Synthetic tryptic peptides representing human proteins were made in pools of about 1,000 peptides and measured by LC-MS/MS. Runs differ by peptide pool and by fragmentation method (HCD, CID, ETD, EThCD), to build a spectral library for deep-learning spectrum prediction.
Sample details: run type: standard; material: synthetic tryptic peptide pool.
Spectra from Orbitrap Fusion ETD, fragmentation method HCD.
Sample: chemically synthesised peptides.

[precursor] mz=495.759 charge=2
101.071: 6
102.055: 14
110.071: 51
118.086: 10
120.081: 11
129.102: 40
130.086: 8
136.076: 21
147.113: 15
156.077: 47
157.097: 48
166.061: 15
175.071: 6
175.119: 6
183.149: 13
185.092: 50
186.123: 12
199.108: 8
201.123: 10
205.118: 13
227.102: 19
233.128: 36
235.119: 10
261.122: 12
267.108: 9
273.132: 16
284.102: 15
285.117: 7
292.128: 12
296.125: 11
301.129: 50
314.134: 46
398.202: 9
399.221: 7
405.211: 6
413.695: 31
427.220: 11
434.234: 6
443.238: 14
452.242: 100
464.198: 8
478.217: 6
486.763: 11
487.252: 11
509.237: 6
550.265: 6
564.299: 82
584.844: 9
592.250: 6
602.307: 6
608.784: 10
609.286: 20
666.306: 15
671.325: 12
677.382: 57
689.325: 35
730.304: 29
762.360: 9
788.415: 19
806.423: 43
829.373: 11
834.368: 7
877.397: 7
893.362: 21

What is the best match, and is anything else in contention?
- SPELGKSSSV [99%]

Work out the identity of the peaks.
102.055 is imm. E, 118.086 is y1, 157.097 is a2, 175.071 is SS internal, 185.092 is b2, 186.123 is GK internal, 199.108 is PE-CO internal, 205.118 is y2, 227.102 is PE internal, 296.125 is b3-H2O, 314.134 is b3, 399.221 is a4, 427.220 is b4, 443.238 is y9-H2O++, 452.242 is y9++, 564.299 is y6, 677.382 is y7, 788.415 is y8-H2O, 806.423 is y8

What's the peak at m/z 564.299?
That peak, m/z 564.299, is y6: the last 6 residues (GKSSSV), charge 1+.

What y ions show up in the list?
y1, y2, y6, y7, y8 and y9.